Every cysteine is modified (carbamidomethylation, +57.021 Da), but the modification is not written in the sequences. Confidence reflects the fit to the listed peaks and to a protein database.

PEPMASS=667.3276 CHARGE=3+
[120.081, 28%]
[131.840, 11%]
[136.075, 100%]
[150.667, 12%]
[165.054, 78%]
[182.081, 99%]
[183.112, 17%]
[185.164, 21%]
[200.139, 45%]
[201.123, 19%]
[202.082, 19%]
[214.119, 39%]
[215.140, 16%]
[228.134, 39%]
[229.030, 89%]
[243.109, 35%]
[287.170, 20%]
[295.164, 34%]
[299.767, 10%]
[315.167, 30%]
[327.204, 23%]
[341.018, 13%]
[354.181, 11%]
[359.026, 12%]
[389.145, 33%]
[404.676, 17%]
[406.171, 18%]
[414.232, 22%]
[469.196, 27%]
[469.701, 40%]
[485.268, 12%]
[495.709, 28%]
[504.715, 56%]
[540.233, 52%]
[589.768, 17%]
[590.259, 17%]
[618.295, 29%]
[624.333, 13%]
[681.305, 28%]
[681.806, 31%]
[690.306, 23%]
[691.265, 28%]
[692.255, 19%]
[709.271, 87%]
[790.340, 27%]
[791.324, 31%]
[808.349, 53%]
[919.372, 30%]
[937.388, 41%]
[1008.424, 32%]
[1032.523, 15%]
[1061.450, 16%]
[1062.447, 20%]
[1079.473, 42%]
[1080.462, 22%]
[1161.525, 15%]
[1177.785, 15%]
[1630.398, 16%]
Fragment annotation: y1+ +Y = 182.081; y2+ +L = 295.164; b2+ +QN = 243.109; b3+ +Y = 406.171; b6+ +STD = 709.271; b7+ +V = 808.349; b8+ +E = 937.388; b9+ +A = 1008.424; b10+ +A = 1079.473; b3-NH3+ = 389.145; b6-H2O+ = 691.265; b6-NH3+ = 692.255; b7-H2O+ = 790.340; b7-NH3+ = 791.324; b8-H2O+ = 919.372; b10-H2O+ = 1061.450; b10-NH3+ = 1062.447; int. SL-H2O = 183.112; int. NL-CO = 200.139; int. SL = 201.123; int. NS = 202.082; int. VN = 214.119; int. NL = 228.134; int. NSL = 315.167; int. LVN = 327.204; int. VNSL = 414.232; Y immonium = 136.075
Best candidate: QNYSTDVEAAVNSLVNLY
Probability correct: 0.90
PTMs: none | Calculated monoisotopic mass: 1998.9535 Da | Mass error: +3.8 ppm | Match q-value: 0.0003 | Specificity: one end was not made by the enzyme

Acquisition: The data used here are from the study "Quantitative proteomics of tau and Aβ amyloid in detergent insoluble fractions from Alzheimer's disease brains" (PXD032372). This one is from Homo sapiens. Sample conditions: material: frontal cortex; clinical group: Alzheimer's disease. Enzymatic digestion was performed using trypsin. Mass spectrometer Orbitrap Eclipse, fragmentation HCD.